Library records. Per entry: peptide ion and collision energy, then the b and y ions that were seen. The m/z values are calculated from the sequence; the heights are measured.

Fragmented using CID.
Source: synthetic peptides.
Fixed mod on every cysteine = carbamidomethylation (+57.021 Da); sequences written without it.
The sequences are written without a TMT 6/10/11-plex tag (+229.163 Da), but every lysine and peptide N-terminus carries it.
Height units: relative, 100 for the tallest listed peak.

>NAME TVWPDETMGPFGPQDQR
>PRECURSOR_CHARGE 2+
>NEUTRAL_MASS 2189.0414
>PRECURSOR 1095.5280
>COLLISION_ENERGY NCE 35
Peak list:
303.1775 ... 1 [y2]
331.2179 ... 12 [b1]
418.2045 ... 1 [y3]
430.2863 ... 46 [b2]
616.3656 ... 51 [b3]
617.2877 ... 9 [y11++]
643.3158 ... 7 [y5]
700.3373 ... 14 [y6]
713.4184 ... 2 [b4]
787.8488 ... 3 [y14++]
828.4453 ... 63 [b5]
847.4057 ... 2 [y7]
880.8885 ... 5 [y15++]
930.4227 ... 4 [y16++]
944.4584 ... 16 [y8]
957.4879 ... 23 [b6]
1001.4799 ... 34 [y9]
1058.5356 ... 11 [b7]
1132.5204 ... 18 [y10]
1189.5760 ... 18 [b8]
1233.5681 ... 21 [y11]
1246.5975 ... 17 [b9]
1362.6107 ... 67 [y12]
1477.6376 ... 9 [y13]
1490.7188 ... 14 [b11]
1547.7402 ... 7 [b12]
1574.6904 ... 100 [y14]
1760.7697 ... 31 [y15]
1772.8516 ... 2 [b14]
1859.8381 ... 10 [y16]
1887.8784 ... 38 [b15]
$$$$

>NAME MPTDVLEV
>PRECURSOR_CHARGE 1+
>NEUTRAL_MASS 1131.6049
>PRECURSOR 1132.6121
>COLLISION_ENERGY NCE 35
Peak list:
361.2107 ... 11 [b1]
559.3112 ... 3 [b3]
674.3381 ... 97 [b4]
675.3560 ... 3 [y6]
772.4087 ... 22 [y7]
773.4065 ... 49 [b5]
886.4905 ... 54 [b6]
1015.5331 ... 100 [b7]
$$$$

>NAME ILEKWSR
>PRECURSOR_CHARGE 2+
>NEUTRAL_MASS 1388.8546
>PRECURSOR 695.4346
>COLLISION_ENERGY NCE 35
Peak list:
262.1510 ... 8 [y2]
343.2543 ... 50 [b1]
403.2477 ... 23 [y4++]
448.2303 ... 15 [y3]
456.3383 ... 27 [b2]
467.7690 ... 4 [y5++]
471.8231 ... 17 [b4++]
524.3110 ... 15 [y6++]
564.8627 ... 28 [b5++]
585.3809 ... 92 [b3]
608.3787 ... 62 [b6++]
805.4882 ... 100 [y4]
934.5308 ... 38 [y5]
942.6389 ... 18 [b4]
1047.6149 ... 100 [y6]
1128.7181 ... 9 [b5]
1215.7501 ... 46 [b6]
$$$$

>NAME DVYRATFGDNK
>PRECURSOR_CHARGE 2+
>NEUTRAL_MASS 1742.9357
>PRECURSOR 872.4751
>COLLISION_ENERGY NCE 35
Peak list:
345.1971 ... 4 [b1]
376.2757 ... 11 [y1]
444.2656 ... 3 [b2]
490.3187 ... 67 [y2]
491.2638 ... 10 [y7++]
569.3143 ... 2 [y8++]
570.3060 ... 2 [b8++]
605.3456 ... 3 [y3]
607.3289 ... 2 [b3]
627.8195 ... 15 [b9++]
650.8460 ... 3 [y9++]
662.3671 ... 5 [y4]
684.8409 ... 4 [b10++]
700.3802 ... 100 [y10++]
763.4300 ... 6 [b4]
809.4355 ... 7 [y5]
834.4671 ... 5 [b5]
910.4832 ... 12 [y6]
935.5148 ... 2 [b6]
981.5203 ... 8 [y7]
1082.5833 ... 3 [b7]
1137.6213 ... 1 [y8]
1139.6046 ... 4 [b8]
1254.6316 ... 86 [b9]
1300.6847 ... 1 [y9]
1368.6746 ... 5 [b10]
1399.7532 ... 3 [y10]
$$$$

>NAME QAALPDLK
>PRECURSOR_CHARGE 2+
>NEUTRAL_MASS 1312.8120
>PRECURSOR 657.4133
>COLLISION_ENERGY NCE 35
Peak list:
358.2288 ... 20 [b1]
376.2757 ... 9 [y1]
429.2659 ... 16 [b2]
489.3598 ... 100 [y2]
500.3030 ... 38 [b3]
604.3867 ... 2 [y3]
613.3871 ... 68 [b4]
701.4395 ... 66 [y4]
814.5236 ... 17 [y5]
825.4668 ... 67 [b6]
885.5607 ... 13 [y6]
938.5508 ... 4 [b7]
956.5978 ... 20 [y7]
$$$$